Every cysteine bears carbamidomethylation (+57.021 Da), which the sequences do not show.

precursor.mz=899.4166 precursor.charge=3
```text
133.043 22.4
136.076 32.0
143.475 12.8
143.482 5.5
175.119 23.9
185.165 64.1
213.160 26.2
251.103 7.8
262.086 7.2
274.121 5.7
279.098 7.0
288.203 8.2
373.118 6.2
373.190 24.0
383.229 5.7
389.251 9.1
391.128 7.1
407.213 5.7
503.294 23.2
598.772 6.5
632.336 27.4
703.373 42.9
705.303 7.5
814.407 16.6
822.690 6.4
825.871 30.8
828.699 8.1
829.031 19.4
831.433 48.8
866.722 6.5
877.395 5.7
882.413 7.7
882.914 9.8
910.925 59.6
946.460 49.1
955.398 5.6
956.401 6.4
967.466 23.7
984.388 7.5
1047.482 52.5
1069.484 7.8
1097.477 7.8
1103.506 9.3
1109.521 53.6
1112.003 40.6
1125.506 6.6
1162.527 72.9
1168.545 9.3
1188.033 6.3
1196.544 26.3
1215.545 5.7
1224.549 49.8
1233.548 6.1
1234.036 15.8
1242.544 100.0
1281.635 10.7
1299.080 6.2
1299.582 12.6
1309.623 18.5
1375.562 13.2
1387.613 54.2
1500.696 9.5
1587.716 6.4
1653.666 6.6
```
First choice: no reliable match
Neutral mass: 2695.228 Da

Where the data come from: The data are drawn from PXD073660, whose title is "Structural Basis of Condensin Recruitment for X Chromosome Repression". The sample was prepared from Caenorhabditis elegans. Conditions of this sample: treatment: BS3 cross-linking; dose: 0.5 mM BS3; extract: in-gel trypsin digest of cross-linked bands. Peptides were produced with trypsin as the protease. Analysis was carried out on Orbitrap Ascend.